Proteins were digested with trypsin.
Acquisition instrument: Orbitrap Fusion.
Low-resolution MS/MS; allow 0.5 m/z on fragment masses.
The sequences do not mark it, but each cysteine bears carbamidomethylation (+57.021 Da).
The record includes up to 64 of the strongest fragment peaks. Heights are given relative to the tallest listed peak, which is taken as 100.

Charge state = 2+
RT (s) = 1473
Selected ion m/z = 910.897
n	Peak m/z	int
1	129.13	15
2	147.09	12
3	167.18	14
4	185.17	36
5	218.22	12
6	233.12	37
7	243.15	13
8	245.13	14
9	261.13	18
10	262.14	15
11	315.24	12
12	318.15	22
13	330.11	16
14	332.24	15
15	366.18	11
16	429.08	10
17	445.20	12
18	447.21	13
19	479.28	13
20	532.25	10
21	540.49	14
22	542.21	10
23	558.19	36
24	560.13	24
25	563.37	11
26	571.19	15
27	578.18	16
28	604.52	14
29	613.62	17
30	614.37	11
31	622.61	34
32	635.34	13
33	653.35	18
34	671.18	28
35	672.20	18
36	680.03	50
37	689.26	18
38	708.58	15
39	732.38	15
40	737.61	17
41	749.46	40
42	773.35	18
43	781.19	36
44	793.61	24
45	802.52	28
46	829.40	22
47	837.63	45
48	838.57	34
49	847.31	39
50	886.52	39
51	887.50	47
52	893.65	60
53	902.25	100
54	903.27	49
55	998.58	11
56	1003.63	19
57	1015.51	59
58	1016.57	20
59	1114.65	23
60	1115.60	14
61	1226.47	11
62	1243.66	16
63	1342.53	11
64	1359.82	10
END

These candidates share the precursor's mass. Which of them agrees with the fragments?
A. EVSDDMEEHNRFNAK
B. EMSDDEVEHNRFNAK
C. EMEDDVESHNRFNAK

B
Looking at matched b and y ions, we get 12 for A, 21 for B and 13 for C.

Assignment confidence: near certain, 99%
Assigned peaks: y(1)-H2O = 129.13, y(1) = 147.09, y(2) = 218.22, a(2) = 233.12, b(2)-H2O = 243.15, b(2) = 261.13, y(3)-NH3 = 315.24, b(3)-H2O = 330.11, y(3) = 332.24, b(4)-H2O = 445.20, y(4) = 479.28, y(9)++ = 558.19, b(5)-H2O = 560.13, b(5) = 578.18, y(10)++ = 622.61, y(5) = 635.34, y(11)++ = 680.03, b(6)-H2O = 689.26, y(6)-NH3 = 732.38, y(12)++ = 737.61, y(6) = 749.46, y(13)++ = 781.19, b(13)++ = 802.52, y(7) = 886.52, precursor-H2O++ = 902.25, y(8)-NH3 = 998.58, y(8) = 1015.51, y(8) M+1 = 1016.57, y(9) = 1114.65, y(9) M+1 = 1115.60, y(10) = 1243.66, b(11) = 1342.53